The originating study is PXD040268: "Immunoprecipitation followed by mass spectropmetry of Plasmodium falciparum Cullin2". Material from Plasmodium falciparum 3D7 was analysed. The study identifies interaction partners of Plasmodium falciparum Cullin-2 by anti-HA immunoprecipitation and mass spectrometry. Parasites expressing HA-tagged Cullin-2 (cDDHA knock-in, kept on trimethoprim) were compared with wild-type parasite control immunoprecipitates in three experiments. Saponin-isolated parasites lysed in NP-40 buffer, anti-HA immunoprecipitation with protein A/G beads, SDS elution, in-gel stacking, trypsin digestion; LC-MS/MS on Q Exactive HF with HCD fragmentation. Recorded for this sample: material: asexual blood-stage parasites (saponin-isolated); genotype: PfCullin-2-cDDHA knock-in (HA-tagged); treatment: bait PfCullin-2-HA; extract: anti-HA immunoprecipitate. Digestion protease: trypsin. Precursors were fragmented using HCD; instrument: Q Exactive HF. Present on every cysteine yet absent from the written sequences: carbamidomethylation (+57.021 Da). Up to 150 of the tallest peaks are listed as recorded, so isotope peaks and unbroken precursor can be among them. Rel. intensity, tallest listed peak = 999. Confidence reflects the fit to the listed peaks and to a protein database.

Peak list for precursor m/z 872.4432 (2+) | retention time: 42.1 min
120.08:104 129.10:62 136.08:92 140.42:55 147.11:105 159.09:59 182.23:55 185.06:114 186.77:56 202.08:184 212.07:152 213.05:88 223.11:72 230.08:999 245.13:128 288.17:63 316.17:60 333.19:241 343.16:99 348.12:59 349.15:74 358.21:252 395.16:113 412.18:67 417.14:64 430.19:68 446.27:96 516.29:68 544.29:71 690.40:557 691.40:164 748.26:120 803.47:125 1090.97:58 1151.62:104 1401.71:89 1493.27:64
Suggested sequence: DNISYSNFLPFLWK, probability 0.99
Mods: none
Chemical formula: C85H118N18O22
Explained intensity: 81%
Bonds covered: 9 of 13
Protein's organism: Plasmodium falciparum
Neutral mass: 1742.872 Da
Peak assignments: 120.08 -> imm F, 129.10 -> y1-H2O+, 136.08 -> imm Y, 147.11 -> y1+, 159.09 -> imm W, 202.08 -> a2+, 212.07 -> b2-H2O+, 213.05 -> b2-NH3+, 230.08 -> b2+, 245.13 -> int(PF), 316.17 -> y2-NH3+, 333.19 -> y2+, 343.16 -> b3+, 349.15 -> int(SNF), 358.21 -> int(FLP), 412.18 -> b4-H2O+, 430.19 -> b4+, 446.27 -> y3+, 544.29 -> int(PFLW), 690.40 -> y5+, 691.40 -> y5+ isotope, 803.47 -> y6+, 1151.62 -> y9+, 1401.71 -> y11+